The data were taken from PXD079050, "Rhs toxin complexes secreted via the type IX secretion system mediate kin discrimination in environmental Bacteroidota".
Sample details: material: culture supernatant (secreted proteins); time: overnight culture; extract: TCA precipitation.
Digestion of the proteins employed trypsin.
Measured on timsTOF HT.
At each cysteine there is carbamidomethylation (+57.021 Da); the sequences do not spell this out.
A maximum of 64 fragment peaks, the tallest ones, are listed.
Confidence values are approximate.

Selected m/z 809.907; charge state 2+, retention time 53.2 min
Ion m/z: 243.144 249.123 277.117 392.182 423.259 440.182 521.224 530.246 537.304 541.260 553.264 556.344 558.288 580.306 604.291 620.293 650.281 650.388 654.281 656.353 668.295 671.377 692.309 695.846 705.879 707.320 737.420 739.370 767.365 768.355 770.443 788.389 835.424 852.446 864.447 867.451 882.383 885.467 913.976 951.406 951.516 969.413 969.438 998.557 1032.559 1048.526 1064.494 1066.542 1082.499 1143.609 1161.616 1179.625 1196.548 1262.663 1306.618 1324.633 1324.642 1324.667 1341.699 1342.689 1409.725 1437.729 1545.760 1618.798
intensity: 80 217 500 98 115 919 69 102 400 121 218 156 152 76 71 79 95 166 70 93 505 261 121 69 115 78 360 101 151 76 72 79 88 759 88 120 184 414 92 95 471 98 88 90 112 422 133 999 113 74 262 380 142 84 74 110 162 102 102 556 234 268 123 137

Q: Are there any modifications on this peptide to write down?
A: None to report.

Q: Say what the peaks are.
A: 423.26 = y3+; 537.30 = y4+; 650.39 = y5+; 737.42 = y6+; 852.45 = y7+; 951.52 = y8+; 1066.54 = y9+; 1179.63 = y10+; 1342.69 = y11+; 277.12 = b2+; 440.18 = b3+; 553.26 = b4+; 668.30 = b5+; 767.37 = b6+; 882.38 = b7+; 969.41 = b8+; 1082.50 = b9+; 1196.55 = b10+; 1324.64 = b11+; 1437.73 = b12+; 835.42 = y7-NH3+; 1048.53 = y9-H2O+; 1161.62 = y10-H2O+; 650.28 = b5-H2O+; 951.41 = b8-H2O+; 1064.49 = b9-H2O+; 249.12 = a2+; 739.37 = a6+; 1409.73 = a12+; 1618.80 = prec+; 243.14 = int(NK); 392.18 = int(YLD); 521.22 = int(EYLD)

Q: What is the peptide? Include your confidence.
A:
1) FEYLDVDSINKLY [confident]

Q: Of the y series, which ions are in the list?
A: y3, y4, y5, y6, y7, y8, y9, y10 and y11.

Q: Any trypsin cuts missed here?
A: The count is 1, after K11.

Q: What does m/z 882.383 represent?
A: The signal at m/z 882.383 is annotated b7+: the first 7 residues (FEYLDVD), charge 1+.